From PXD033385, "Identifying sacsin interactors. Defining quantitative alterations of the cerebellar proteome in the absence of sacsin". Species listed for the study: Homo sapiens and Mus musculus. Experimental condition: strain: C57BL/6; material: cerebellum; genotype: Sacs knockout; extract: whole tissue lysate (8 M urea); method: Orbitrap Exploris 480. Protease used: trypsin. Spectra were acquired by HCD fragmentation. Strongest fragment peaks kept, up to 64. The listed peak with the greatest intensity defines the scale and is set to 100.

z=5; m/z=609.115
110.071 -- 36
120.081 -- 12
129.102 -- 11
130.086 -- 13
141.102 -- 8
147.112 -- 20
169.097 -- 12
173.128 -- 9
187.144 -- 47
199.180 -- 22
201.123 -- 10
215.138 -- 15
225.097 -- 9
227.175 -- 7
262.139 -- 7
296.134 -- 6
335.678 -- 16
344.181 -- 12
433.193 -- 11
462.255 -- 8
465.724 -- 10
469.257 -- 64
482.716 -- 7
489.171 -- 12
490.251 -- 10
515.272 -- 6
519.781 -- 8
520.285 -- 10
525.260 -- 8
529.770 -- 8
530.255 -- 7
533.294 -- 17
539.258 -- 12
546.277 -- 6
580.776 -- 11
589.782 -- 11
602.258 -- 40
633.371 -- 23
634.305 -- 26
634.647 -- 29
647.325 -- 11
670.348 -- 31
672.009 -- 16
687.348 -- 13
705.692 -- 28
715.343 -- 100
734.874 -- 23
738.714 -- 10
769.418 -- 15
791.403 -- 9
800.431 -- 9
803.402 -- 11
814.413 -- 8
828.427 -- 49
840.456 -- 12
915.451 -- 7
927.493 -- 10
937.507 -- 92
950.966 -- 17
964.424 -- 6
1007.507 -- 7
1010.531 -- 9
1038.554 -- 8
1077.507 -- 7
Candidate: LLSHC[Trioxidation]LLVTLASHHPADFTPAVHASLDK
Probability: 80%
Not ruled out: none
Precursor neutral mass: 3040.539 Da
Peak identities: b6+ = 715.343, y9+ = 937.507, y9++ = 469.257, b7+ = 828.427, internal TL-CO = 187.144, b5+ = 602.258, imm H = 110.071, y6+ = 670.348, y20+++ = 705.692, y14++ = 734.874, a2+ = 199.180, y1+ = 147.112, y18++ = 950.966, y5+ = 533.294, y6++ = 335.678, y19+++ = 672.009, internal TL = 215.138, y7+ = 769.418, y1-NH3+ = 130.086, a6+ = 687.348, y8+ = 840.456, imm F = 120.081, internal PA = 169.097, internal ASHH = 433.193, y1-H2O+ = 129.102, y15++ = 803.402, b8+ = 927.493, y21+++ = 738.714, y10++ isotope = 520.285, internal LS = 201.123, y14+++ = 490.251, internal SH = 225.097, b22+++ = 791.403, internal LS-CO = 173.128, b9-H2O+ = 1010.531, a7+ = 800.431, y4+ = 462.255, internal PA-CO = 141.102, y10+ = 1038.554, y10++ = 519.781, b2+ = 227.175, y2+ = 262.139, y17++ = 915.451, y19++ = 1007.507, internal ASH = 296.134